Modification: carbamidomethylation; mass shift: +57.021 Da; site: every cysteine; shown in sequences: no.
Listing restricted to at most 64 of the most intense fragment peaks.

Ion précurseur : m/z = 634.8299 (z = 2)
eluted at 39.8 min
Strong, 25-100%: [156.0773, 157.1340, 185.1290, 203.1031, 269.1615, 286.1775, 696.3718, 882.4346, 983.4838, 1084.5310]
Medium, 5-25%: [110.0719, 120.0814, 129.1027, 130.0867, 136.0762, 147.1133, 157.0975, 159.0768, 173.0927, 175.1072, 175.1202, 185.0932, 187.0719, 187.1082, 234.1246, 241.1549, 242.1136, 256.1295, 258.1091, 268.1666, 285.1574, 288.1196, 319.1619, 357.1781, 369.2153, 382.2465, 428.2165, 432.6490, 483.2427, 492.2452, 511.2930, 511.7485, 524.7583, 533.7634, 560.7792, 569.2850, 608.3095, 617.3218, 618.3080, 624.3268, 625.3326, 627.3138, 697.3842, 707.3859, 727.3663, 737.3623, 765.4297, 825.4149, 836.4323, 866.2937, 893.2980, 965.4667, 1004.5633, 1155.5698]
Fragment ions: 156.0773 (y1 +H), 269.1615 (y2 +L), 382.2465 (y3 +L), 511.2930 (y4 +E), 625.3326 (y5 +N), 696.3718 (y6 +A), 825.4149 (y7 +E), 882.4346 (y8 +G), 983.4838 (y9 +T), 492.2452 (y9^2), 1084.5310 (y10 +T), 1155.5698 (y11 +A), 185.1290 (b2 +IA), 286.1775 (b3 +T), 608.3095 (y5-NH3), 965.4667 (y9-H2O), 483.2427 (y9-H2O^2), 533.7634 (y10-H2O^2), 569.2850 (y11-H2O^2), 268.1666 (b3-H2O), 369.2153 (b4-H2O), 157.1340 (a2), 159.0768 (internal TG), 173.0927 (internal AT), 175.1072 (internal TT-CO), 185.0932 (internal TT-H2O), 187.0719 (internal GE), 203.1031 (internal TT), 258.1091 (internal GEA), 288.1196 (internal TGE), 357.1781 (internal NEL), 428.2165 (internal ANEL), 110.0719 (H immonium)
Best candidate: IATTGEANELLH, probability 0.99
Molecular formula: C54H89N15O20
Precursor error: +3.5 ppm
Bond coverage: 11 of 11
Neutral mass: 1267.645 Da

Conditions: The biological source of the sample is Homo sapiens. Peptide fragmentation: HCD.